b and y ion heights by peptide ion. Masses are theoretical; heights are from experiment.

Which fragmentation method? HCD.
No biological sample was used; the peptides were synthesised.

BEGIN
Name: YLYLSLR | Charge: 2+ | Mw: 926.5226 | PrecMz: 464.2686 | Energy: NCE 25
#m/z|I|Ion
651.382|999|y5
277.155|260|b2
488.319|200|y4
375.235|110|y3
764.466|110|y6
440.218|40|b3
326.195|30|y5^2
175.119|20|y1
END

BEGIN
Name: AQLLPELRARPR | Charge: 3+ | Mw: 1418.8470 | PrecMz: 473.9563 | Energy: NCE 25
#m/z|I|Ion
610.883|999|y10^2
497.799|310|y8^2
554.341|290|y9^2
200.103|230|b2
313.187|90|b3
384.751|40|y6^2
674.912|20|y11^2
END

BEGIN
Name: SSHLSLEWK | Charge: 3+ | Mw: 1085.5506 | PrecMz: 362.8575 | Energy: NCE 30
#m/z|I|Ion
147.113|999|y1
333.192|899|y2
312.130|500|b3
512.246|430|b5
425.214|400|b4
775.435|260|y6
662.351|240|y5
462.235|180|y3
500.267|160|y8^2
575.319|90|y4
END

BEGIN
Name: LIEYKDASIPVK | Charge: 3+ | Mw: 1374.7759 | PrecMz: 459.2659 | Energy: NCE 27
#m/z|I|Ion
575.311|999|y10^2
343.234|983|y3
631.853|874|y11^2
729.414|468|y7
510.790|437|y9^2
227.175|359|b2
147.113|343|y1
429.258|250|y8^2
614.387|156|y6
857.509|156|y8
543.350|140|y5
920.472|125|b8
246.181|94|y2
456.318|78|y4
1020.572|78|y9
356.218|47|b3
172.121|31|y3^2
762.403|31|b6
460.740|16|b8^2
833.440|16|b7
1033.556|16|b9
END

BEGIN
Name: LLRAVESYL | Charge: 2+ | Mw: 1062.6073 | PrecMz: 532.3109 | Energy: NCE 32
#m/z|I|Ion
769.457|999|b7
932.520|559|b8
132.102|420|y1
682.425|410|b6
295.165|210|y2
553.382|110|b5
837.446|90|y7
383.277|60|b3
454.314|60|b4
385.232|40|b7^2
950.531|40|y8
227.175|30|b2
END

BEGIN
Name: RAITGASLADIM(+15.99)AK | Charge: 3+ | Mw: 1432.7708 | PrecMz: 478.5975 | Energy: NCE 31
#m/z|I|Ion
664.333|999|y6
657.368|969|b7
593.296|599|y5
570.336|569|b6
478.269|470|y4
499.299|430|b5
365.185|220|y3
770.452|160|b8
329.188|110|b7^2
218.150|100|y2
442.277|100|b4
777.417|100|y7
341.230|80|b3
147.113|60|y1
864.450|50|y8
285.672|30|b6^2
332.670|30|y6^2
389.212|30|y7^2
385.730|20|b8^2
478.762|20|b10^2
956.516|20|b10
END

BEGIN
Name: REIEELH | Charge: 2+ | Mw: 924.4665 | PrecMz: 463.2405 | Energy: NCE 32
#m/z|I|Ion
156.077|999|y1
657.320|799|b5
770.404|330|b6
528.278|150|b4
269.161|130|y2
399.235|30|b3
286.151|20|b2
398.203|10|y3
769.373|10|y6
END

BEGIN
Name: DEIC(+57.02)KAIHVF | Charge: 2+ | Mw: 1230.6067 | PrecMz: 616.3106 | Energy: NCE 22
#m/z|I|Ion
533.771|999|b9^2
484.237|749|b8^2
494.276|190|y8^2
265.155|150|y2
967.467|150|b8
245.077|140|b2
402.214|140|y3
874.460|130|y7
830.408|120|b7
558.797|100|y9^2
166.086|80|y1
358.161|60|b3
437.734|50|y7^2
586.335|50|y5
714.430|50|y6
515.298|30|y4
518.192|30|b4
717.324|30|b6
987.544|20|y8
646.286|10|b5
END

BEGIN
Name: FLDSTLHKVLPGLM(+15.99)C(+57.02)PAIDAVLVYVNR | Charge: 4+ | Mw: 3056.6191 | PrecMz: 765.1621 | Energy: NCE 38
#m/z|I|Ion
551.294|999|y4
650.362|939|y5
763.446|709|y6
175.119|410|y1
388.230|280|y3
1154.657|240|b10
261.160|230|b2
862.515|170|y7
864.944|160|b15^2
1048.579|160|y9
1041.573|140|b9
784.929|130|b14^2
948.989|130|b17^2
814.409|120|b7
289.162|110|y2
942.504|100|b8
933.552|80|y8
376.187|70|b3
1161.663|70|y10
711.411|60|b13^2
523.622|50|b14^3
1063.045|50|b19^2
654.869|40|b12^2
1005.531|40|b18^2
1098.563|40|b20^2
577.832|30|b10^2
1568.850|30|b14
463.219|20|b4
677.350|20|b6
794.433|20|y21^3
913.471|20|b16^2
END

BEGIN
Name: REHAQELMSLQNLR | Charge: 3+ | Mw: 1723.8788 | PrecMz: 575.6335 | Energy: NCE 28
#m/z|I|Ion
376.178|999|b6^2
432.720|789|b7^2
730.421|669|y6
861.461|450|y7
530.305|280|y4
311.656|270|b5^2
751.348|230|b6
643.389|180|y5
864.432|140|b7
498.240|120|b8^2
622.306|120|b5
402.246|110|y3
541.756|110|b9^2
974.545|110|y8
494.247|100|b4
423.210|90|b3
1103.588|70|y9
175.119|50|y1
431.234|50|y7^2
995.473|40|b8
322.198|30|y5^2
212.109|20|b3^2
247.627|20|b4^2
286.151|20|b2
288.203|20|y2
365.714|20|y6^2
487.776|20|y8^2
662.327|20|b11^2
1082.505|20|b9
265.656|10|y4^2
719.349|10|b12^2
END

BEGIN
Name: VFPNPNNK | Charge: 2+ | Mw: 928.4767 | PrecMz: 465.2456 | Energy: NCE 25
#m/z|I|Ion
342.177|999|y6^2
683.347|839|y6
472.251|240|y4
247.144|180|b2
415.711|90|y7^2
586.294|50|y5
830.416|20|y7
END

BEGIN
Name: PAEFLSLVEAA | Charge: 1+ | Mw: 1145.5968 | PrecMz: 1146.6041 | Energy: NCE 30
#m/z|I|Ion
298.140|999|b3
445.208|999|b4
558.292|689|b5
645.324|579|b6
758.408|320|b7
169.097|240|b2
857.477|200|b8
986.519|160|b9
END